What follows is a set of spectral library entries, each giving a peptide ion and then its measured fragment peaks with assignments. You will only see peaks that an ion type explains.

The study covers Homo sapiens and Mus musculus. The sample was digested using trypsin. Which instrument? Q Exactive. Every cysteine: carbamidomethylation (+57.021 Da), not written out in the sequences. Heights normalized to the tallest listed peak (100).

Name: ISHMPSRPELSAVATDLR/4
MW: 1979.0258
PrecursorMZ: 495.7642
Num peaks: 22
175.119 12 y1
201.124 5 b2
225.098 7 int. SH
269.107 15 int. HM
288.203 100 y2
320.172 12 b3-H2O
338.182 30 b3
356.139 3 int. SHM
403.230 16 y3
441.230 6 a4
469.222 14 b4
504.278 28 y4
557.306 18 y5-H2O
574.801 5 b10^2
575.313 60 y5
674.383 5 y6
1017.499 8 b9-H2O
1035.505 23 b9
1217.609 39 b11-H2O
1235.625 32 b11
1288.652 35 b12-H2O
1306.657 45 b12
Certainty: very high